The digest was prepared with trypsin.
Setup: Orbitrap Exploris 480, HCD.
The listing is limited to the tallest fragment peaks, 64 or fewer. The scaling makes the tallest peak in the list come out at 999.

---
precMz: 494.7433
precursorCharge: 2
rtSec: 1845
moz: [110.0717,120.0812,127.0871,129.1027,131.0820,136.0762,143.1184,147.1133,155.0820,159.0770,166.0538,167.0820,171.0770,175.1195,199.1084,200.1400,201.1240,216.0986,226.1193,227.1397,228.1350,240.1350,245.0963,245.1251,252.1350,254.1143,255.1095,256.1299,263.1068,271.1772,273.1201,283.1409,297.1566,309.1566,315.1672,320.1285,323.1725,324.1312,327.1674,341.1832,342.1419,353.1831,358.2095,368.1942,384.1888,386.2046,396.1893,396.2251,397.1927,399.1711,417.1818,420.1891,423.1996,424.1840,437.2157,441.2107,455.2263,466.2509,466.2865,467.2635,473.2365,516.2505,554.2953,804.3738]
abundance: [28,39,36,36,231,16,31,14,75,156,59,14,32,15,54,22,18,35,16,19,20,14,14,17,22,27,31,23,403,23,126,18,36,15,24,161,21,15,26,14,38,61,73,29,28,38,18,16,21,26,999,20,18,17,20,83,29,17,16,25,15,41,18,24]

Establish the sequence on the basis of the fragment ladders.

Charge 2+ and m/z 494.7433 put the neutral mass of the precursor at 987.472 Da.

y series, C-terminal end first, starting from the mass of water plus a proton (19.018):
y1 166.0538: +147.0360 = M(+15.99)
y2 263.1068: +97.0530 = P
y3 320.1285: +57.0217 = G
y4 417.1818: +97.0533 = P
y5 516.2505: +99.0687 = V
Step from the final y ion to the whole peptide (MH+): 472.23 = an open gap

For the b series, read from the N-terminus and start from a proton (1.007):
b2 159.0770: +158.0697 = possibly A + S, or G + T
b3 216.0986: +57.0216 = G
b4 273.1201: +57.0215 = G
b5 386.2046: +113.0845 = L/I
b6 473.2365: +87.0319 = S

What the steps support is [158.0697]GGLSVPGPM(+15.99); they leave the rest open. L stands for leucine or isoleucine, which have the same mass.

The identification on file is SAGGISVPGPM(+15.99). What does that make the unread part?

158.0697: SA, 158.069 by calculation
Its calculated mass is 987.470 Da, and the precursor gives 987.472.

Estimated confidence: firm, 98%
Interpreted peaks: 127.0871 (internal-PG-CO) | 131.0820 (a2) | 155.0820 (internal-PG) | 159.0770 (b2) | 166.0538 (y1) | 199.1084 (y2-CH4SO) | 201.1240 (internal-IS) | 216.0986 (b3) | 228.1350 (internal-GGI) | 245.0963 (y2-H2O) | 245.1251 (a4) | 252.1350 (internal-PGP) | 255.1095 (b4-H2O) | 256.1299 (y3-CH4SO) | 263.1068 (y2) | 273.1201 (b4) | 315.1672 (internal-GGIS) | 320.1285 (y3) | 341.1832 (internal-SVPG) | 353.1831 (y4-CH4SO) | 358.2095 (a5) | 368.1942 (b5-H2O) | 386.2046 (b5) | 399.1711 (y4-H2O) | 417.1818 (y4) | 455.2263 (b6-H2O) | 473.2365 (b6) | 516.2505 (y5) | 554.2953 (b7-H2O)